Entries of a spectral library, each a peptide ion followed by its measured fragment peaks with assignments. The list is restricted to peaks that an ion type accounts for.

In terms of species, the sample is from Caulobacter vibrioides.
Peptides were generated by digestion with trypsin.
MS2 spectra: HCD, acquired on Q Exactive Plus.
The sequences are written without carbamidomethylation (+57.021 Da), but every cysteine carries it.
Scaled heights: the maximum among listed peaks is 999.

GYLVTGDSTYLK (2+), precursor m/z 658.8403
129.102 303 y1-H2O
130.086 48 y1-NH3
136.075 288 imm. Y
147.112 139 y1
185.165 294 LV-CO internal
193.097 703 a2
201.123 137 VT internal
213.160 77 LV internal
221.092 999 b2
260.196 53 y2
334.175 689 b3
423.259 64 y3
611.334 137 y5
783.388 318 y7
884.437 793 y8
983.502 434 y9
1096.583 133 y10
Confidence in the match: very high